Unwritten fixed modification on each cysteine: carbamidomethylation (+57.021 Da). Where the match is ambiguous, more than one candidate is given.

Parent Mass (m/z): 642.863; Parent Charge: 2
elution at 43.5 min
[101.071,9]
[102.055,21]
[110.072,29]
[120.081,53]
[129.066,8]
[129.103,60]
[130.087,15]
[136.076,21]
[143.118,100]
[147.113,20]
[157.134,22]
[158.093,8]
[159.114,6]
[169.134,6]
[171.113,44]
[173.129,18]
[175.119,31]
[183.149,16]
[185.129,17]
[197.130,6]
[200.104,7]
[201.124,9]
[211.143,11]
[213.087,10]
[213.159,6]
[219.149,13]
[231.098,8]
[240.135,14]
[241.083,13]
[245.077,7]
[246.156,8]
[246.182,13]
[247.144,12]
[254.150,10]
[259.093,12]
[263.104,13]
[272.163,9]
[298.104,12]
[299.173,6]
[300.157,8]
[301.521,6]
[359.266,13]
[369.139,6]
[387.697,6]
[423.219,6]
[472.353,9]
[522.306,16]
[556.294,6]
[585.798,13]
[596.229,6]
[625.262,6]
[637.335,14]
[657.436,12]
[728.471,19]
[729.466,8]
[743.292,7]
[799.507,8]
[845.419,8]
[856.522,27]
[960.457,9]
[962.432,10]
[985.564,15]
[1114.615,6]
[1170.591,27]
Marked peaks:
147.113 → y1+ +K
246.182 → y2+ +V
359.266 → y3+ +L
472.353 → y4+ +L
657.436 → y6+ +NA
728.471 → y7+ +A
799.507 → y8+ +A
856.522 → y9+ +G
985.564 → y10+ +E
1114.615 → y11+ +E
171.113 → b2+ +GI
300.157 → b3+ +E
129.103 → y1-H2O+
130.087 → y1-NH3+
143.118 → a2+
272.163 → a3+
200.104 → GAA internal
299.173 → NAL internal
102.055 → Imm-E
Assignment: GIEEGAANALLVK (99%)
Modifications: none | Bond coverage: 10 of 12 | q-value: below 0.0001 | Observed mass: 1283.711 Da

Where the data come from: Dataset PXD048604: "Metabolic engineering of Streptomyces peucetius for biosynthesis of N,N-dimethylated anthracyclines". The sample derives from Streptomyces peucetius subsp. caesius. Digestion protease: trypsin. Fragmentation by HCD; spectra measured on Q Exactive HF.